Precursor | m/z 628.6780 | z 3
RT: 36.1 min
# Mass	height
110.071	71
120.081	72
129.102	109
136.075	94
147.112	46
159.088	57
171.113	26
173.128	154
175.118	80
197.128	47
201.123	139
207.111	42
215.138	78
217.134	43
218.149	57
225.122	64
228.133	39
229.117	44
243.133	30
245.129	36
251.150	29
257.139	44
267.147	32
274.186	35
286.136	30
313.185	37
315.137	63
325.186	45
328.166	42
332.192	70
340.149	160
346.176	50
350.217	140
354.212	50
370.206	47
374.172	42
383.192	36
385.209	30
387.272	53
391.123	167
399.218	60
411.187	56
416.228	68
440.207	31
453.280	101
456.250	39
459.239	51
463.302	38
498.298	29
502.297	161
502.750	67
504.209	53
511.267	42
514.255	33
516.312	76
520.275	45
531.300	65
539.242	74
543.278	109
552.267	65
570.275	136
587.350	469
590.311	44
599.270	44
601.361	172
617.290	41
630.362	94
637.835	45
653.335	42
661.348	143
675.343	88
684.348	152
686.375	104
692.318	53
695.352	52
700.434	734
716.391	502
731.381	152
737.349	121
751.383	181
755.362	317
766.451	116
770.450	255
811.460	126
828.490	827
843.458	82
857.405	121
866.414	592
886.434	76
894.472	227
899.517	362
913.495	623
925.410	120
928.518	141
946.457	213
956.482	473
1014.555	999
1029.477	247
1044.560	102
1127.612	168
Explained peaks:
y(7) 716.39
b(9) 956.48
y(6) 601.36
b(3) 391.12
y(5) 502.30
y(2)-NH3 201.12
y(8)-H2O 811.46
b(8) 857.41
y(1)-H2O 129.10
y(3) 332.19
y(2) 218.15
b(4) 504.21
y(1) 147.11
Candidates, best first:
#1 GDW(+31.99)IKPGAVVIDVGINAK - 0.85
Molecular formula: C85H138N22O26; Calculated mass: 1883.0153 Da; Mass error: -1.6 ppm; Share of listed intensity explained: 16%; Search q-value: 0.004; Measured neutral mass: 1883.012 Da

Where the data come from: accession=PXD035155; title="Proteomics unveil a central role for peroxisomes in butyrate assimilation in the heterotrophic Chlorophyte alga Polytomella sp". Species of origin: Polytomella sp. SAG 198.80. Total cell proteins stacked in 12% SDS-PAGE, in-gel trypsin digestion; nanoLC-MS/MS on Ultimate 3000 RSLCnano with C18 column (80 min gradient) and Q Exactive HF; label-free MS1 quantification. Proteolysis: trypsin. The spectra were recorded on Q Exactive HF.